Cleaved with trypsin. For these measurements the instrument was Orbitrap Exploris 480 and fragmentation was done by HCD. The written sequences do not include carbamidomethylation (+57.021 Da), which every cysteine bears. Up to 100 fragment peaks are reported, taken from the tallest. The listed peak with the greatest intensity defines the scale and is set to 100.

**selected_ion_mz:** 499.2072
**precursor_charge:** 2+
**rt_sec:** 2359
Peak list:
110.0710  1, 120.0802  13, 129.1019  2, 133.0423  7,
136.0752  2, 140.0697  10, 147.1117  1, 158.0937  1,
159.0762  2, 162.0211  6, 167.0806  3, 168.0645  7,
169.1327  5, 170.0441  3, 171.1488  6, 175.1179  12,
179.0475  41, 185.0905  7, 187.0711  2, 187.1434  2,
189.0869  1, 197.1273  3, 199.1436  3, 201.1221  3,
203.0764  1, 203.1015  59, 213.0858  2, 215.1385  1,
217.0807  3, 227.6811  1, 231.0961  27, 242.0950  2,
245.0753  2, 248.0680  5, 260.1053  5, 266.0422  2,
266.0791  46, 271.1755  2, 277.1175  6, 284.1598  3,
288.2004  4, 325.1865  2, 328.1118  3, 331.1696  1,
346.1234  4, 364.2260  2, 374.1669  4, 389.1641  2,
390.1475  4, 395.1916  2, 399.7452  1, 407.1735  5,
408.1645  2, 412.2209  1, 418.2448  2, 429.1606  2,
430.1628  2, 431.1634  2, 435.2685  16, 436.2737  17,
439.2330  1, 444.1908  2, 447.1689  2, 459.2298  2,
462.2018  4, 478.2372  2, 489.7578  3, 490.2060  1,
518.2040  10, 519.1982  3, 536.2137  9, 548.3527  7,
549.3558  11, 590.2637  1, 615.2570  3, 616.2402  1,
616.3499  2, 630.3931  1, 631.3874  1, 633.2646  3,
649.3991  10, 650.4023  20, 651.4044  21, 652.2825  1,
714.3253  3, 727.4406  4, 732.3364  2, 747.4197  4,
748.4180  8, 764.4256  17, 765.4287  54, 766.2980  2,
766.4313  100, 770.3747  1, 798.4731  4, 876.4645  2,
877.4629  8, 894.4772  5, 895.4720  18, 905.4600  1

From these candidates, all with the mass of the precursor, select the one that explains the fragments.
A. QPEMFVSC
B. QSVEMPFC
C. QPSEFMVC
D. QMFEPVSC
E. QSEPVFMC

Select D (QMFEPVSC).

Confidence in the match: very strong, 99%
Interpreted peaks: 120.0802 [imm F], 133.0423 [imm C(cam)], 179.0475 [y1], 242.0950 [b2-H2O], 248.0680 [y2-H2O], 260.1053 [b2], 266.0791 [y2], 284.1598 [int PVS], 374.1669 [int FEP], 389.1641 [b3-H2O], 390.1475 [b3-NH3], 407.1735 [b3], 444.1908 [y4-H2O], 462.2018 [y4], 490.2060 [precursor-H2O^2], 518.2040 [b4-H2O], 536.2137 [b4], 615.2570 [b5-H2O], 616.2402 [b5-NH3], 633.2646 [b5], 714.3253 [b6-H2O], 732.3364 [b6]